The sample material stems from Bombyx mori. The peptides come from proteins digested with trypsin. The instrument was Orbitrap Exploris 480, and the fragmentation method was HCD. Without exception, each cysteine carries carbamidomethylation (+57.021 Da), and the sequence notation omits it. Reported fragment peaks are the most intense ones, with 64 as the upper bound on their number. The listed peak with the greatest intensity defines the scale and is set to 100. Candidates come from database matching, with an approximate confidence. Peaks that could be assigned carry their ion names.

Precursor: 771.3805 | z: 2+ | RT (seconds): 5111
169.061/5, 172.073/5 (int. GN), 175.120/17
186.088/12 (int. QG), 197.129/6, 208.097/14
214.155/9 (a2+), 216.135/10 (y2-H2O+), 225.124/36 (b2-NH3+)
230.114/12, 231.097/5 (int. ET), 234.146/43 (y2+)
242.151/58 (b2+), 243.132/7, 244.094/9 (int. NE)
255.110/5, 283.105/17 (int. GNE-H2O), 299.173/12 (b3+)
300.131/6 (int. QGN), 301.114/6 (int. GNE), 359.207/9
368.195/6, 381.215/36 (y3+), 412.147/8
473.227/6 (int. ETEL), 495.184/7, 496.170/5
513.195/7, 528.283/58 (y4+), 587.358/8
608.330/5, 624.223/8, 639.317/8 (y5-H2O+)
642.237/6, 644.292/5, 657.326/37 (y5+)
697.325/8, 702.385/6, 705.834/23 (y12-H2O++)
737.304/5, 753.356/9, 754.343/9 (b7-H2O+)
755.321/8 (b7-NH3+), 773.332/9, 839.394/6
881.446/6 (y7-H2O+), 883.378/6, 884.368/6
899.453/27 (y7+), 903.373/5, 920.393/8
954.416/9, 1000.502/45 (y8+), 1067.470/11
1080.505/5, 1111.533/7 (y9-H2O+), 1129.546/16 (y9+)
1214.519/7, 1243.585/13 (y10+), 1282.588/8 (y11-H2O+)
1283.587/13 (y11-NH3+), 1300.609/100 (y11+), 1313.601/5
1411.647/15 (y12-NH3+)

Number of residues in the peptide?
Residue count: 13.

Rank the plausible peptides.
  IQGNETELEFFSK (prob. 0.99)